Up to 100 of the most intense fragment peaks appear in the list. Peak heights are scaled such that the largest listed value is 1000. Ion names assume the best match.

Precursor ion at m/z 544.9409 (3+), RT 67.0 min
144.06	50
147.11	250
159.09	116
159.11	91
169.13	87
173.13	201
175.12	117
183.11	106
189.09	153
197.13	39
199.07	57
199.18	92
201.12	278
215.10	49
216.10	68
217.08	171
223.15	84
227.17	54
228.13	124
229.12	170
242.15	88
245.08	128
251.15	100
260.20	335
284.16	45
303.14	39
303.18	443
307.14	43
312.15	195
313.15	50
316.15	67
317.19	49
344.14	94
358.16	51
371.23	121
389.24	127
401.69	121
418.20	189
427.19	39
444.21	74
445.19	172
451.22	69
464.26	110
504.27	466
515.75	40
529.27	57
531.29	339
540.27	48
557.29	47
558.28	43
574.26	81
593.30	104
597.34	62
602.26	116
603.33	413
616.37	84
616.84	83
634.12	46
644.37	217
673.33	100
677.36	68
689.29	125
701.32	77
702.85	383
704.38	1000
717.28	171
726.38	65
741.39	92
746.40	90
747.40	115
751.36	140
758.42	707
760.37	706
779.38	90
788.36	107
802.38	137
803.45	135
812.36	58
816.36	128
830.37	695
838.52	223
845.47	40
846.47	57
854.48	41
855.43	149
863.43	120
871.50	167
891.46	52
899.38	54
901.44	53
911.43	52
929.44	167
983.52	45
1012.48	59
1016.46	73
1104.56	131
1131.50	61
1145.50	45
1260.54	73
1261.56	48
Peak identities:
147.11: y(1) +K
260.20: y(2) +L
389.24: y(3) +E
504.27: y(4) +D
603.33: y(5) +V
704.38: y(6) +T
803.45: y(7) +V
1104.56: y(10) +D[-18.0106]GF
616.84: y(11)++ +K
702.85: y(13)++ +GD
760.37: y(14)++ +D
229.12: b(2) +ID
830.37: b(8)
929.44: b(9) +V
515.75: b(10)++ +T
371.23: y(3)-H2O
751.36: y(14)-H2O++
812.36: b(8)-H2O
911.43: b(9)-H2O
1012.48: b(10)-H2O
201.12: a(2)
802.38: a(8)
901.44: a(9)
215.10: internal VD
217.08: internal DE-CO
245.08: internal DE
316.15: internal TVD
344.14: internal VDE
358.16: internal DEL
445.19: internal TVDE
Proposed peptide: IDGDKD[-18.0106]GFVTVDELK, 0.75; IDGD[-18.0106]KDGFVTVDELK, 0.05
Same sequence; the site is what is uncertain.

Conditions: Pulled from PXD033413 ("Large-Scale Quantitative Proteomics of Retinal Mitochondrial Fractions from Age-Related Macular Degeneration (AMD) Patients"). Sample organism: Homo sapiens. Sample details: material: retinal pigment epithelium, organelle-enriched fraction; clinical group: no AMD (Minnesota Grading System stage 1). Proteins were subjected to digestion with trypsin. Instrument used: Orbitrap Fusion Lumos.